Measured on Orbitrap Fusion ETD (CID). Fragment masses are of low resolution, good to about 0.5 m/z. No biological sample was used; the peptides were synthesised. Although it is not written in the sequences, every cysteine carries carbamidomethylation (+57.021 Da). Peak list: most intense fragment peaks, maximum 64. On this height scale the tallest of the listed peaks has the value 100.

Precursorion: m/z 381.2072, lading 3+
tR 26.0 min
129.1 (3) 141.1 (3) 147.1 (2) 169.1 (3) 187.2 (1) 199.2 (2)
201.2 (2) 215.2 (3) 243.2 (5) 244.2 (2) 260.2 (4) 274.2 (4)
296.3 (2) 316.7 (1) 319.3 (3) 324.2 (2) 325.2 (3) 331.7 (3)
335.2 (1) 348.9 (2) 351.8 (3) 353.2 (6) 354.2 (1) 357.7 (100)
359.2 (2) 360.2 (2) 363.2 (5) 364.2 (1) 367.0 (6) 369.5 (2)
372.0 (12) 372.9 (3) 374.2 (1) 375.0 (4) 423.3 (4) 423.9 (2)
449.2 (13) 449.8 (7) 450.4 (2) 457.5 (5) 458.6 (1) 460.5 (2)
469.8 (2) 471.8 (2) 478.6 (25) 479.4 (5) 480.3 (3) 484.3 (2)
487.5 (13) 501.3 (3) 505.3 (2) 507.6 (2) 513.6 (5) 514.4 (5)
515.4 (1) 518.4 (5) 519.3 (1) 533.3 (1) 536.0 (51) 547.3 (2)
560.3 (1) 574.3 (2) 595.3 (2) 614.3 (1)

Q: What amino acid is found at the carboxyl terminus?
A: Lysine (K).

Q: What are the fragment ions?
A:
mz,ion
141.1,a2
169.1,b2
274.2,b5^2
331.7,b6^2
357.7,y9^3
423.3,y7^2
478.6,y8-H2O^2 or y8-NH3^2
487.5,y8^2
536.0,y9^2
595.3,y5

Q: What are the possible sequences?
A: APQIHDLYGK [firm, 99%]

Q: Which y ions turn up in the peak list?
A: y5, y7, y8 and y9.

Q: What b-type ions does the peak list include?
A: b2, b5 and b6.

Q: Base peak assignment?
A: The peak at m/z 357.7 is assigned to y9^3, which represents the last 9 residues (PQIHDLYGK), charge 3+.

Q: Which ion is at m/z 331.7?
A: The peak at m/z 331.7 is the ion b6^2, which here means the first 6 residues (APQIHD), charge 2+.